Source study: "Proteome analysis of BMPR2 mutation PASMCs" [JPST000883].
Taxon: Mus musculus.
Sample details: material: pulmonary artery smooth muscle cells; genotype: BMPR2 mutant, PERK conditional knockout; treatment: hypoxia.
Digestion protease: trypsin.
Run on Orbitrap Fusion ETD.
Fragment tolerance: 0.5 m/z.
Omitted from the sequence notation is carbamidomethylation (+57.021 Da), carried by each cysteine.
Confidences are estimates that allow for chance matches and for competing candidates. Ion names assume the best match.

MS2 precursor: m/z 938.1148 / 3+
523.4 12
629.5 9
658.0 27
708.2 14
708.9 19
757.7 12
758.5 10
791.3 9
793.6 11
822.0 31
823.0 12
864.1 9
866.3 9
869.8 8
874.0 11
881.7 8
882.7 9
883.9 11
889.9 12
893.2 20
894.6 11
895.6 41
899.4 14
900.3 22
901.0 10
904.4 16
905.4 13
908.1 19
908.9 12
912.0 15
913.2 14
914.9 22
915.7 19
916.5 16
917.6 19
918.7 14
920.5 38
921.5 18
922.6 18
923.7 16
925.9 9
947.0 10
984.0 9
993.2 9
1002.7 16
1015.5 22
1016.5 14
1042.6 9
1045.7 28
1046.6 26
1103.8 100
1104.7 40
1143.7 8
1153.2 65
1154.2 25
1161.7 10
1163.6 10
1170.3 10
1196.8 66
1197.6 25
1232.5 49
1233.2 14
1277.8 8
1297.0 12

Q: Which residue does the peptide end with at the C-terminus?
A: Arginine [R].

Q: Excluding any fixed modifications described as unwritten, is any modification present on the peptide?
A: No, there is none to report.

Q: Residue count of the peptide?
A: Peptide length = 28 residues.

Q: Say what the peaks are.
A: y12²⁺ at 629.5; y13²⁺ at 658.0; y16²⁺ at 793.6; y18²⁺ at 895.6; y20²⁺ at 1002.7; y22²⁺ at 1103.8; y23²⁺ at 1153.2; y24²⁺ at 1196.8; y25²⁺ at 1232.5; b8-H2O at 791.3; b9-H2O at 904.4; y17²⁺ or y25³⁺ at 822.0

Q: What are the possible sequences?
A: GYEASVDSLTFGAVTGPDPSEEAGTKAR [high]